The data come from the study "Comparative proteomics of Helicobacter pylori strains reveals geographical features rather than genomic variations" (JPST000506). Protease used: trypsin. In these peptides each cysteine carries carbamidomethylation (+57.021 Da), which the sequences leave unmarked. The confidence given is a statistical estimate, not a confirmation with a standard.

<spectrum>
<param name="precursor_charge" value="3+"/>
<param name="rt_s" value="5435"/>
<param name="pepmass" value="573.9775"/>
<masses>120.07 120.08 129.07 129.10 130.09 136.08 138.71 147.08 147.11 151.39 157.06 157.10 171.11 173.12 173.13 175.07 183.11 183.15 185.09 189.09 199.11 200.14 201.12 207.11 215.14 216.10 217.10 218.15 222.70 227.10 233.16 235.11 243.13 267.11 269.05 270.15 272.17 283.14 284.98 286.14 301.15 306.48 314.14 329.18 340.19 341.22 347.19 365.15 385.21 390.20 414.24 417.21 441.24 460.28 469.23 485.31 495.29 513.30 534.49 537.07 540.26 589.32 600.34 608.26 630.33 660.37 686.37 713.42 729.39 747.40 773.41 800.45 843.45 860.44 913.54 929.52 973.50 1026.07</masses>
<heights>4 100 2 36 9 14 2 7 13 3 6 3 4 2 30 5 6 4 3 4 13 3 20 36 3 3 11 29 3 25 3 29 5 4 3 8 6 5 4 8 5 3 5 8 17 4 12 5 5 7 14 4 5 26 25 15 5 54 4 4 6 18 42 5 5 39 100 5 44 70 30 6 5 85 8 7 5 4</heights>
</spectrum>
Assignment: KGDLVFSISSPELEAK
Confidence in the match: secure
Modified residues: none
Chemical formula: C77H126N18O26
Theoretical neutral mass: 1718.9091 Da
Error: +0.9 ppm
Matched intensity: 74%
Bonds covered: 13 of 15
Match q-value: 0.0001
Precursor neutral mass: 1718.911 Da
Residues whose order the peaks leave open: K1-D3
Fragment assignments:
mz,ion
147.11,y1 +K
218.15,y2 +A
347.19,y3 +E
460.28,y4 +L
589.32,y5 +E
686.37,y6 +P
773.41,y7 +S
860.44,y8 +S
301.15,b3 +KGD
414.24,b4 +L
513.30,b5 +V
660.37,b6 +F
747.40,b7 +S
129.10,y1-H2O
130.09,y1-NH3
200.14,y2-H2O
201.12,y2-NH3
329.18,y3-H2O
283.14,b3-H2O
199.11,b4-NH3 2+
495.29,b5-H2O
729.39,b7-H2O
929.52,b9-H2O
485.31,a5
147.08,int SS-CO
157.06,int SS-H2O
157.10,int SP-CO
175.07,int SS
185.09,int SP
215.14,int EL-CO
227.10,int PE
243.13,int EL
286.14,int GDL
314.14,int SPE
340.19,int PEL
385.21,int GDLV
469.23,int PELE
540.26,int PELEA
120.08,immonium F
Looks chimeric with: SFLSIPINEK (2+), giving b2 235.11, y3 390.20, y5 600.34, y6 713.42, y7 800.45, y8 913.54